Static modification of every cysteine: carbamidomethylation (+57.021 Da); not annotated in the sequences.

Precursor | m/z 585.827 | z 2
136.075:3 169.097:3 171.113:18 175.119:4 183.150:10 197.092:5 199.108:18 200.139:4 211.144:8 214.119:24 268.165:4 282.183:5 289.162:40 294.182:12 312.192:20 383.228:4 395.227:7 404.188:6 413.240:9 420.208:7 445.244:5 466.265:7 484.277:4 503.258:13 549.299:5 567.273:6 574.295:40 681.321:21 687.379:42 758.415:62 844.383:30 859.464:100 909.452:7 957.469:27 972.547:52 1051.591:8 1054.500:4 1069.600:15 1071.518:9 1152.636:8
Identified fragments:
y1	175.119
y2	289.162
y3	404.188
y4	503.258
y5	574.295
y6	687.379
y7	758.415
y8	859.464
y9	972.547
y10	1069.600
b2	199.108
b3	312.192
b4	413.240
b5	484.277
y10-18	1051.591
b3-18	294.182
b4-18	395.227
b5-18	466.265
a2	171.113
int(PL-28)	183.150
int(PL)	211.144
int(PLTA)	383.228
First choice: TPLTALAVDNR
Conf.: tentative, 60%
Next best: TPLTAIAVDNR (speculative, 35%)
Neutral mass: 1169.639 Da

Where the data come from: The study's record names Spodoptera frugiperda and Trichoplusia ni. Experimental condition: strain: High Five; material: cells; extract: tryptic peptides, high pH reversed-phase prefractionated; method: MaxQuant Andromeda peak list, HCD FTMS. Protease: trypsin. Peaks come from MaxQuant's processed lists, in which most multiply charged fragments are given as 1+.